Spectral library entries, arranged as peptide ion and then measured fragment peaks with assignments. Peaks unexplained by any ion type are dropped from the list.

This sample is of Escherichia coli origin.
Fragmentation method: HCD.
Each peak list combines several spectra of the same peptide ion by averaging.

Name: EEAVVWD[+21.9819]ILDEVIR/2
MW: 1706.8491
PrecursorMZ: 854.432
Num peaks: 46
102.055 8 a1
112.087 7 imm(R-NH3)
143.118 7 internal AV-CO
157.109 3 y1-H2O
158.092 10 y1-NH3
159.092 8 imm(W)
171.113 6 internal AV
175.119 100 y1
185.165 5 internal VI-CO
201.087 4 internal EA
213.160 4 internal VI
231.098 14 a2
241.083 8 b2-H2O
245.077 3 internal DE
259.093 24 b2
271.177 14 y2-NH3
288.203 9 y2
300.156 5 internal EAV
312.120 14 b3-H2O
330.130 30 b3
387.272 19 y3
401.203 4 a4
411.188 6 b4-H2O
429.198 9 b4
498.304 9 y4-H2O
516.315 60 y4
614.316 7 y5-NH3
631.342 6 y5
640.334 5 y10 2+
725.390 29 y12 2+
744.427 6 y6
789.910 14 y13 2+
833.346 5 b7-H2O
845.427 24 precursor-H2O 2+
851.354 33 b7
857.509 26 y7
977.492 7 y8-NH3
1163.572 14 y9-NH3
1174.543 7 b10-H2O
1180.599 4 y9
1192.550 41 b10
1262.642 10 y10-NH3
1293.607 7 a11
1321.592 18 b11
1392.671 8 a12
1420.670 6 b12
ID confidence: 99%

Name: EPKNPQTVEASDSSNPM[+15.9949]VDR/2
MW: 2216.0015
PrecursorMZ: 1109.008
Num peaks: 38
175.119 18 y1
209.092 4 b2-H2O
226.119 7 internal PQ
226.156 4 internal PK
243.145 4 internal KN
290.147 5 y2
337.187 12 b3-H2O
355.197 10 b3
451.230 22 b4-H2O
469.241 23 b4
569.303 5 y5-CH4SO
633.302 15 y5
676.341 6 b6-H2O
777.388 4 b7-H2O
842.889 3 y16-CH4SO 2+
857.409 6 y8-CH4SO
874.888 9 y16 2+
876.457 8 b8-H2O
894.467 5 b8
921.409 16 y8
963.960 7 y18-CH4SO 2+
995.959 22 y18 2+
1012.482 6 y19-CH4SO 2+
1012.987 9 y19-CH4SO 2+ isotope
1036.442 5 y9
1044.487 25 y19 2+
1077.011 27 precursor-CH4SO 2+
1100.004 100 precursor-H2O 2+
1123.465 10 y10
1194.503 12 y11
1259.544 8 y12-CH4SO
1278.595 5 b12-H2O
1323.546 19 y12
1358.610 5 y13-CH4SO
1422.609 9 y13
1523.664 8 y14
1684.763 10 y16-CH4SO
1748.773 15 y16
ID confidence: 99%

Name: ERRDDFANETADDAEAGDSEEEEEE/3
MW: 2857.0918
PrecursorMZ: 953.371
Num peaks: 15
259.092 100 y2-H2O
277.103 13 y2
388.134 17 y3-H2O
502.730 10 b8 2+
567.251 17 b9 2+
672.304 16 b5
710.806 28 b12 2+
768.319 40 b13 2+
803.839 13 b14 2+
868.359 36 b15 2+
903.878 17 b16 2+
989.902 31 b18 2+
1097.938 19 b20 2+
1162.455 20 b21 2+
1226.983 23 b22 2+
ID confidence: 99%

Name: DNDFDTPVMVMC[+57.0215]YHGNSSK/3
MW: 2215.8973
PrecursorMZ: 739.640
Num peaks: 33
120.081 100 imm(F)
129.103 87 y1-H2O
130.087 20 y1-NH3
136.076 54 imm(Y)
147.113 35 y1
169.134 80 internal PV-CO
189.087 15 internal DT-CO
197.129 80 internal PV
199.072 13 internal DT-H2O
202.083 19 a2
212.067 29 b2-H2O
213.051 29 b2-NH3
217.081 22 internal DT
230.078 85 b2
234.145 14 y2
298.177 12 internal TPV
328.078 38 b3-NH3
328.169 40 internal PVM
345.105 83 b3
378.131 10 internal DFD
413.205 9 internal DTPV
427.238 20 internal PVMV
492.242 44 y5
629.302 42 y6
657.277 18 y11 2+
755.337 35 y13 2+
792.364 21 y7
952.396 35 y8
1083.436 80 y9
1182.506 51 y10
1313.544 50 y11
1412.613 10 y12
1509.672 12 y13
ID confidence: 99%